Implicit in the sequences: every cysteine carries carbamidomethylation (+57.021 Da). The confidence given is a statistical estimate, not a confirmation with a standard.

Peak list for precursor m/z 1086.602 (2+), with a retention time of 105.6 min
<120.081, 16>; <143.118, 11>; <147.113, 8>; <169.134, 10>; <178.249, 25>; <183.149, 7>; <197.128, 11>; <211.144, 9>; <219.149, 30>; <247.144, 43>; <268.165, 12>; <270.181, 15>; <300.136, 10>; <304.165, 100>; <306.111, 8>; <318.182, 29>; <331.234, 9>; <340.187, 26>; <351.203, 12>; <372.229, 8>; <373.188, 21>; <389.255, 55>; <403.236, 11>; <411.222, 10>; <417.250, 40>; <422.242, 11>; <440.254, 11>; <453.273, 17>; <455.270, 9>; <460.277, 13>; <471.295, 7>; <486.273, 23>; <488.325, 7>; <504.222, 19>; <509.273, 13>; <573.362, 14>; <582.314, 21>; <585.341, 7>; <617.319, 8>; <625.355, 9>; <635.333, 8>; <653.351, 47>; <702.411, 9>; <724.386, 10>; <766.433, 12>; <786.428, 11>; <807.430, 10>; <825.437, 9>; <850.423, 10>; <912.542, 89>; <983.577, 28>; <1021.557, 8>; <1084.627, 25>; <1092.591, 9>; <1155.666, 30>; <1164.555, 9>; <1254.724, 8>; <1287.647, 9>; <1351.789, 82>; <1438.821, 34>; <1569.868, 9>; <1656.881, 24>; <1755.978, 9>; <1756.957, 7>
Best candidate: VFGIVSMSPVATAPLELEAIK (confidence 0.99)
Chemical formula: C100H166N22O29S
Source protein: Probable tRNA sulfurtransferase (thiI, Q2RM06)
Neutral mass: 2171.189 Da
Fragment annotation: imm. F 120.08 | y1 147.11 | internal-PV-28 169.13 | internal-PL-28 183.15 | internal-PV 197.13 | internal-PL 211.14 | a2 219.15 | b2 247.14 | internal-PVA 268.17 | internal-GIV 270.18 | b3 304.17 | internal-SMS 306.11 | internal-FGI 318.18 | y3 331.23 | internal-PLE 340.19 | a4 389.26 | internal-APLE 411.22 | b4 417.25 | internal-PVATA 440.25 | internal-PLEL 453.27 | y4 460.28 | y5 573.36 | internal-PLELE 582.31 | b6-18 585.34 | internal-PLELEA 653.35 | y6 702.41 | y8 912.54 | y9 983.58 | y10 1084.63 | y11 1155.67 | y12 1254.72 | y13 1351.79 | y14 1438.82 | y15 1569.87 | y16 1656.88 | y17 1755.98

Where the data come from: Sample species: Moorella thermoacetica ATCC 39073. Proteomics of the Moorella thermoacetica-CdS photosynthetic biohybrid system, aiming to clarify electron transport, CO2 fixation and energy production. Conditions of this sample: strain: ATCC 39073. Proteins were digested with trypsin. Tandem mass spectra were obtained on Orbitrap Fusion Lumos by means of HCD fragmentation.